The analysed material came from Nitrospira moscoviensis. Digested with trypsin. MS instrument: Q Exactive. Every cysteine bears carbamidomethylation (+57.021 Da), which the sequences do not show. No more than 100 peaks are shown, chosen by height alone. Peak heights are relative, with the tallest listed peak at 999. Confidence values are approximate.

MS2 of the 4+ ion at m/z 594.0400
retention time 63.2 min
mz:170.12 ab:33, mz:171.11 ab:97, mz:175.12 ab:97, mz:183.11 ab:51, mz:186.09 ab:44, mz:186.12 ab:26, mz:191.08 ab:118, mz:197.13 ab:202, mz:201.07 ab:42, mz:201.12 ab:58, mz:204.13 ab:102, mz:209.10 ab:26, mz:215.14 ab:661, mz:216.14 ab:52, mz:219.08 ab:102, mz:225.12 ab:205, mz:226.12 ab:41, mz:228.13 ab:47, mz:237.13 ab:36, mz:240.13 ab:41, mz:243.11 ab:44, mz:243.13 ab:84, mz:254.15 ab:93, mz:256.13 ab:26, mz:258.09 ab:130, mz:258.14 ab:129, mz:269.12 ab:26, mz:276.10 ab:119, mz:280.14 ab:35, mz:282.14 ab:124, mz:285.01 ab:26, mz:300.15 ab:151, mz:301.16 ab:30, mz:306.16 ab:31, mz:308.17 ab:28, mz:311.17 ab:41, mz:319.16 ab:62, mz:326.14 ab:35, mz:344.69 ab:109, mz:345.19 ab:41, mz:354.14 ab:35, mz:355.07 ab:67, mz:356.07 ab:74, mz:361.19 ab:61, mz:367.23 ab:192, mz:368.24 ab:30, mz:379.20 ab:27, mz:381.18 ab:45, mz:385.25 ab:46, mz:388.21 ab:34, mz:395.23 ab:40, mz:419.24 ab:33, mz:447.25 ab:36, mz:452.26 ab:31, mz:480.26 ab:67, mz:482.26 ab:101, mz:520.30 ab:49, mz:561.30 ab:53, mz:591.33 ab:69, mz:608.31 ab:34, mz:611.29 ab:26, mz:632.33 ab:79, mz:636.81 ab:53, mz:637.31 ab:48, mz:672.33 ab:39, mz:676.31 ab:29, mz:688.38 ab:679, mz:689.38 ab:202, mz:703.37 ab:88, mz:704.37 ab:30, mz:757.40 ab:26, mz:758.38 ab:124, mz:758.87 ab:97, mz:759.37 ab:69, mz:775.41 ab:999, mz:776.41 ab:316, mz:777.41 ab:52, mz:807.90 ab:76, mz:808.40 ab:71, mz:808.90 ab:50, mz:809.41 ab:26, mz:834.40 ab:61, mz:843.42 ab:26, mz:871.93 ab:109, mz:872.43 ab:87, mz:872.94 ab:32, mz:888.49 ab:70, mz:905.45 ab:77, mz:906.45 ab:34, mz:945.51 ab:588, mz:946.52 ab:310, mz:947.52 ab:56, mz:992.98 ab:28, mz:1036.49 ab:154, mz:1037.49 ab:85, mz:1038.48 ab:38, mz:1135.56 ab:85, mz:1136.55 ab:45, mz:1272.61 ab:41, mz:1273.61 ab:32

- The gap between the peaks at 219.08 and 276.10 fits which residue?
  They sit 57.02 apart, and that matches glycine (G) (residue mass 57.02).

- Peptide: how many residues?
  25 residues long.

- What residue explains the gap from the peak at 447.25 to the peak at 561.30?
  The separation is 114.05, consistent with asparagine (N) at residue mass 114.04.

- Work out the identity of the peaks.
  1036.49 y10, 258.09 b3-H2O, 258.14 SGL internal, 758.38 y15++, 276.10 b3, 191.08 a2, 871.93 y18++, 219.08 b2, 204.13 y2, 758.87 y15++ iso1, 703.37 y7, 872.43 y18++ iso1, 1037.49 y10 iso1, 1135.56 y11, 632.33 y6, 905.45 y9, 807.90 y16++, 808.40 y16++ iso1, 759.37 y15++ iso2, 319.16 y3, 636.81 y12++, 561.30 y5, 808.90 y16++ iso2, 637.31 y12++ iso1, 228.13 GLG internal, 381.18 TAAH internal, 1136.55 y11 iso1, 243.11 GGQ internal, 201.07 b2-H2O, 1272.61 y12, 240.13 SGL-H2O internal, 672.33 y13++, 1038.48 y10 iso2, 447.25 y4, 280.14 AAH internal, 906.45 y9 iso1, 1273.61 y12 iso1, 704.37 y7 iso1, 308.17 AHV internal, 992.98 y21++, 379.20 AAHV internal, 186.12 y2-H2O, 809.41 y16++ iso3, 843.42 y17++, 611.29 b14-NH3++

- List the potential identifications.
  MSGLGGQGAVTAAHVMAMAANKDGK [high]

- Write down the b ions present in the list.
  b2 and b3.

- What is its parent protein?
  Pyruvate:ferredoxin oxidoreductase gamma subunit (porC, A0A0K2G9G6), residues 10 to 34.

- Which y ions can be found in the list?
  y2, y3, y4, y5, y6, y7, y9, y10, y11, y12, y13, y15, y16, y17, y18 and y21.

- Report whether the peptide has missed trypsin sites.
  Cleavage did not occur after K22; the total is 1.